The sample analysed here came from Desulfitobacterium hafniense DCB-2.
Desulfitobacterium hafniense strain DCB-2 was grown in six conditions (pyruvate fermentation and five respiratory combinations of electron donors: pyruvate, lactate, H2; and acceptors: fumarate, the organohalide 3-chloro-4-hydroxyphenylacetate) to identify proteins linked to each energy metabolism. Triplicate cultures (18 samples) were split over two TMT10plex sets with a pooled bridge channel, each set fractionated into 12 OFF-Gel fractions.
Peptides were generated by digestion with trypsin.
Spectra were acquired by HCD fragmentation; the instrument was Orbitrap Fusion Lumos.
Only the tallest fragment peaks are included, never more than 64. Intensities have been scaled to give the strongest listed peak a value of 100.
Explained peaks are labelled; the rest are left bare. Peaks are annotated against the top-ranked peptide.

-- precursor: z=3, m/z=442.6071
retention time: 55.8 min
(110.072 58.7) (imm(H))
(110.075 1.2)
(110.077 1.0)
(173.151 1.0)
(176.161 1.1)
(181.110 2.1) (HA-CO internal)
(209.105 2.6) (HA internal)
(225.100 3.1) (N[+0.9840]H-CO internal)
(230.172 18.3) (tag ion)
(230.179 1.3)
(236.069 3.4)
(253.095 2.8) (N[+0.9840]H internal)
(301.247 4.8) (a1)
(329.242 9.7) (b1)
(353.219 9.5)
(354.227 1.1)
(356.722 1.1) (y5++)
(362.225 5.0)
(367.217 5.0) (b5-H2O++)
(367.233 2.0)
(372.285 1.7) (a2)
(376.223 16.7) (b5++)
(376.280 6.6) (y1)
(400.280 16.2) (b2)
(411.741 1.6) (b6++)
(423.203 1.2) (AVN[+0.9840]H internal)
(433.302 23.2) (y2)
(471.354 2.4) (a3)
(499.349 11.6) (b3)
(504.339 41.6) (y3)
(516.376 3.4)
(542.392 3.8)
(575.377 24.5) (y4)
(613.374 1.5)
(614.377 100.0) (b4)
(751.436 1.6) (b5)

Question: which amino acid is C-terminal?
K, lysine.

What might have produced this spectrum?
[+229.1629]-VAVN[+0.9840]HAAGK[+229.1629]
Est. probability: 99%
Other possibilities: none close

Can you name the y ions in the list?
y1, y2, y3, y4 and y5.